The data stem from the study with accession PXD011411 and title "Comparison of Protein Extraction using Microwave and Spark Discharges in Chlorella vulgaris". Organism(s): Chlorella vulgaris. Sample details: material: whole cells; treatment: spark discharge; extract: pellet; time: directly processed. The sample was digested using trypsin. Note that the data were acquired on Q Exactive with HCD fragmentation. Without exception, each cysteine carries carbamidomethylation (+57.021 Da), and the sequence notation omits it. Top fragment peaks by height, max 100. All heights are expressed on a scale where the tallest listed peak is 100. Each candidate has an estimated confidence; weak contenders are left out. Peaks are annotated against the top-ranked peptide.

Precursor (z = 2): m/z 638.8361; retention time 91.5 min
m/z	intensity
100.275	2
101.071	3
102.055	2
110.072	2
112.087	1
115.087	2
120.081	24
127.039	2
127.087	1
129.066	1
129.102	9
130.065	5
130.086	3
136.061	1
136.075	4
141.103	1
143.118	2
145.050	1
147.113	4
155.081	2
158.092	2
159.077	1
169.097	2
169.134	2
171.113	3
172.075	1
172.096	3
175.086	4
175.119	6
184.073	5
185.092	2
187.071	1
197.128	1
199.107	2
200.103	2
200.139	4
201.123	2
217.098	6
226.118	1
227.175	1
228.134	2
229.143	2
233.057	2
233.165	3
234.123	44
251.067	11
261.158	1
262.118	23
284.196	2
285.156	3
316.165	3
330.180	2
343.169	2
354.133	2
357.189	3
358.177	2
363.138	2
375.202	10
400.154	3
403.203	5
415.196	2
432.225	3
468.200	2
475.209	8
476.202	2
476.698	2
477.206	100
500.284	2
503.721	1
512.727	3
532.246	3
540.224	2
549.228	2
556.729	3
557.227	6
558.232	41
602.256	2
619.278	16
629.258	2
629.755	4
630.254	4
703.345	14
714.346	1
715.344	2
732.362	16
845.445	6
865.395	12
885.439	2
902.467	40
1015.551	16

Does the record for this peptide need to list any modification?
None to report.

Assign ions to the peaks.
175.119 = y1 +R; 403.203 = y3 +NN; 532.246 = y4 +E; 619.278 = y5 +S; 732.362 = y6 +L; 845.445 = y7 +L; 902.467 = y8 +G; 1015.551 = y9 +I; 262.118 = b2 +NF; 375.202 = b3 +I; 432.225 = b4 +G; 158.092 = y1-NH3; 602.256 = y5-NH3; 714.346 = y6-H2O; 885.439 = y8-NH3; 357.189 = b3-H2O; 358.177 = b3-NH3; 415.196 = b4-NH3; 234.123 = a2; 284.196 = internal IGL; 102.055 = immonium E; 112.087 = immonium R-NH3; 120.081 = immonium F

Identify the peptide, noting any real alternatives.
* NFIGLLSENNR [secure, 99%]

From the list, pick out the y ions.
y1, y3, y4, y5, y6, y7, y8 and y9.

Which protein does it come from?
ATP synthase subunit O, mitochondrial (D9Q98_000578, A0A9D4TYM1), residues 112 to 122.

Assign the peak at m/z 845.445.
m/z 845.445 is assigned as y7, that is, the last 7 residues (LLSENNR), charge 1+.